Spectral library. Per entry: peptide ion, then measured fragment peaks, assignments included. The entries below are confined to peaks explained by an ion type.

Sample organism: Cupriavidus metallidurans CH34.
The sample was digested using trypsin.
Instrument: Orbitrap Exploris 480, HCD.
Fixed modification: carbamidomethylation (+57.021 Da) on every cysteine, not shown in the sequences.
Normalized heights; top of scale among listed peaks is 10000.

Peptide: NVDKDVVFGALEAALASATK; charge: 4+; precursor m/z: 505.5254
* (157.134;4563) [AL-28 internal]
* (185.129;2216) [AL internal]
* (186.123;7085) [a2]
* (205.097;3721) [FG internal]
* (214.118;2412) [b2]
* (243.134;3291) [LE internal]
* (248.160;4114) [y2]
* (276.134;2566) [FGA internal]
* (314.171;2401) [DVV internal]
* (406.231;6011) [y4]
* (459.251;2134) [y5-18]
* (477.266;10000) [y5]
* (572.262;2217) [b5]
* (590.350;5962) [y6]
* (661.386;2878) [y7]
* (671.332;3887) [b6]
* (732.431;3345) [y8]
* (770.406;2198) [b7]
* (1045.539;4556) [b10]
Probability: 0.99

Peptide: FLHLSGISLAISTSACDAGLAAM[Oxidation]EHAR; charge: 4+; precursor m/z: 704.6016
* (244.093;3436) [DAG internal]
* (246.155;2842) [y2]
* (398.217;4512) [b3]
* (511.296;3177) [b4]
* (659.295;5018) [y5]
* (666.335;2910) [y6-64]
* (694.815;2945) [y13(2+)]
* (730.331;5277) [y6]
* (737.371;4982) [y7-64]
* (768.434;6122) [b7]
* (801.370;8587) [y7]
* (832.374;2925) [y16(2+)]
* (837.461;10000) [b8-18]
* (855.472;8290) [b8]
* (907.477;4894) [y9-64]
* (914.453;3649) [y8]
* (950.544;4454) [b9-18]
* (968.541;3493) [b9]
* (971.468;7606) [y9]
* (978.506;3775) [y10-64]
* (1039.600;9044) [b10]
* (1042.519;4416) [y10]
* (1157.534;3237) [y11]
* (1317.574;2321) [y12]
Probability: 0.99